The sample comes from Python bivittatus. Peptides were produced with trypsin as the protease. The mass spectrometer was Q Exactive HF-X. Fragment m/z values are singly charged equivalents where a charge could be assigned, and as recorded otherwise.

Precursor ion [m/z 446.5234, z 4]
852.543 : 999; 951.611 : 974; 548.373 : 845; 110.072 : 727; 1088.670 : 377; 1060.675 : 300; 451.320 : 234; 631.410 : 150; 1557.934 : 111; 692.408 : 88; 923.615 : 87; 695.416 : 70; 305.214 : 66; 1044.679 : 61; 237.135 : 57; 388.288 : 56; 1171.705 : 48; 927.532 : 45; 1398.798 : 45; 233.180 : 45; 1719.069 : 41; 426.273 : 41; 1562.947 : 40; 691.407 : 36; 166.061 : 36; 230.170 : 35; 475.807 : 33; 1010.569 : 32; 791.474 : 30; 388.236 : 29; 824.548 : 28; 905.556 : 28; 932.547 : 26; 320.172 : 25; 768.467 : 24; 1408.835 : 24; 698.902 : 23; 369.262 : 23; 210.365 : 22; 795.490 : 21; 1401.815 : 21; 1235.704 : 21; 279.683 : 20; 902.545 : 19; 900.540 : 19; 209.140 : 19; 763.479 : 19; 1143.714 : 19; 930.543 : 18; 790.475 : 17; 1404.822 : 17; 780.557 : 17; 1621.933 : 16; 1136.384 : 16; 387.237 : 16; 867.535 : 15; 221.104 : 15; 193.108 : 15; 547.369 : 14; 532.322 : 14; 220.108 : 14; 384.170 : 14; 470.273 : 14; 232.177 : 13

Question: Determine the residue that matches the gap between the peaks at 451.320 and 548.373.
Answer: A difference of 97.053 is observed; it matches proline (P), residue mass 97.053.

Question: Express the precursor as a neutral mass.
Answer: Subtract 1.00728 from the m/z and multiply the result by 4: 1782.064 Da.

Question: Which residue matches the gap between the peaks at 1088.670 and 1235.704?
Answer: The residue mass of methionine (M) with oxidation is 147.035, which matches the gap of 147.034.

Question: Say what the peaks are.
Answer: 451.320 y(1) +K[TMTpro], 548.373 y(2) +P, 369.262 b(1)++ +[TMTpro]-K[TMTpro], 852.543 b(2) +D, 951.611 b(3) +V, 1088.670 b(4) +H, 1235.704 b(5) +M[Oxidation], 631.410 y(3)-CH4SO, 768.467 y(4)-CH4SO, 867.535 y(5)-CH4SO, 1171.705 b(5)-CH4SO, 824.548 a(2), 923.615 a(3), 1060.675 a(4), 209.140 int. VH-CO, 237.135 int. VH, 384.170 int. VHM[Oxidation], 110.072 Imm-H, 305.214 intact tag

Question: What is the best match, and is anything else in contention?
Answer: [TMTpro]-K[TMTpro]DVHM[Oxidation]PK[TMTpro] (confident, 99%)